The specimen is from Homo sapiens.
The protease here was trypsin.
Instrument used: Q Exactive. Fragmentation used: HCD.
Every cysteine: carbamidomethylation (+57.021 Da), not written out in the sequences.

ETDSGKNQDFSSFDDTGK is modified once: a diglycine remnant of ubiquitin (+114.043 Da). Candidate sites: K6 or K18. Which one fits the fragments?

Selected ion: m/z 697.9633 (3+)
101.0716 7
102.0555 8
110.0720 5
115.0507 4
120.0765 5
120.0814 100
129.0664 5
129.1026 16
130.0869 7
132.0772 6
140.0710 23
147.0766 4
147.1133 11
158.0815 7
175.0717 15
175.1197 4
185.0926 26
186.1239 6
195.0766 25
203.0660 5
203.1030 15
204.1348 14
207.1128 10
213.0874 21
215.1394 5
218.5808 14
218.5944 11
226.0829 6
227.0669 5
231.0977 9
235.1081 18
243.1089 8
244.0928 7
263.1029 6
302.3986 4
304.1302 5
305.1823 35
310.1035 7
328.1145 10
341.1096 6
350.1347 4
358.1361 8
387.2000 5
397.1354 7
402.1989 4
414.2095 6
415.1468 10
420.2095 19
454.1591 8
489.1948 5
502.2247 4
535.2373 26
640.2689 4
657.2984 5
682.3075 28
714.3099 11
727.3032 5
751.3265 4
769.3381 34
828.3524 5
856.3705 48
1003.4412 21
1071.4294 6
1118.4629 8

The location is K6: ETDSGK(gg)NQDFSSFDDTGK. A modification at K6 accounts for y3 at 305.1823, y7 at 769.3381 and y8 at 856.3705, whereas one at K18 does not.

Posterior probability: 0.99
Peak annotations:
m/z 120.0814: immonium F
m/z 856.3705: y8
m/z 305.1823: y3
m/z 769.3381: y7
m/z 682.3075: y6
m/z 535.2373: y5
m/z 1003.4412: y9
m/z 213.0874: b2-18
m/z 420.2095: y4
m/z 235.1081: int(FS)
m/z 129.1026: y1-18
m/z 203.1030: a2
m/z 175.0717: int(SS)
m/z 204.1348: y2
m/z 714.3099: b6-18
m/z 147.1133: y1
m/z 328.1145: b3-18
m/z 207.1128: int(FS-28)
m/z 415.1468: b4-18
m/z 231.0977: b2
m/z 243.1089: int(NQ)
m/z 102.0555: a1
m/z 358.1361: int(NQD)
m/z 1118.4629: y10
m/z 130.0869: y1-17
m/z 101.0716: immonium Q
m/z 244.0928: int(QD)
m/z 414.2095: int(GK(gg)N)
m/z 186.1239: y2-18
m/z 1071.4294: b9-18
m/z 263.1029: int(DF)
m/z 203.0660: int(DS)
m/z 828.3524: b7-18
m/z 387.2000: int(SGK(gg))
m/z 402.1989: y4-18
m/z 147.0766: int(SS-28)
m/z 502.2247: y9^2
m/z 751.3265: y7-18
m/z 350.1347: int(DFS)